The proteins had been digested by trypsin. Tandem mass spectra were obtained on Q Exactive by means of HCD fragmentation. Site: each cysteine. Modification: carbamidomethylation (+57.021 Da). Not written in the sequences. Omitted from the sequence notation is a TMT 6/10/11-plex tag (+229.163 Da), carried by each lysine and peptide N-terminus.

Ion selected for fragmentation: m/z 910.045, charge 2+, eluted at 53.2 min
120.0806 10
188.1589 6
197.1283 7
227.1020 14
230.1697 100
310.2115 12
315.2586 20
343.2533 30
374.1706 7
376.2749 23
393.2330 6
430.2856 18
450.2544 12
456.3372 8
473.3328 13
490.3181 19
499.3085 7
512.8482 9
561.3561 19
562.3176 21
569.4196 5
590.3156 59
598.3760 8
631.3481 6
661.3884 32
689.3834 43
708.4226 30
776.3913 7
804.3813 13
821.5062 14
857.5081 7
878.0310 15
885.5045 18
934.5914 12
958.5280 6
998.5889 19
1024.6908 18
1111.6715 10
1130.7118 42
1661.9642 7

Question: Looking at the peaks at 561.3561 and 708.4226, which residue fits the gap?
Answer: The spacing of 147.0665 matches phenylalanine (F), whose residue mass is 147.0684.

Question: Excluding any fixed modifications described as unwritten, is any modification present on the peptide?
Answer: No, there is none to report.

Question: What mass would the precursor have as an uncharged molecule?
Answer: It is 1818.075 Da, since (m/z − 1.00728) × 2 gives that value.

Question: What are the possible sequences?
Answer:
1. LSCVPVLIFANK, fairly confident, 90%

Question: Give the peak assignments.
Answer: y(1) = 376.2749, y(2) = 490.3181, y(3) = 561.3561, y(4) = 708.4226, y(5) = 821.5062, y(6) = 934.5914, y(8) = 1130.7118, b(1) = 343.2533, b(2) = 430.2856, b(3) = 590.3156, b(4) = 689.3834, b(6) = 885.5045, b(7) = 998.5889, b(8) = 1111.6715, a(1) = 315.2586, a(3) = 562.3176, a(4) = 661.3884, a(6) = 857.5081, internal-VP = 197.1283, internal-PVL = 310.2115, imm(F) = 120.0806, cleaved tag = 230.1697

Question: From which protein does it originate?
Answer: ADP-ribosylation factor-like protein 3 (ARL3, P36405), residues 116 to 127.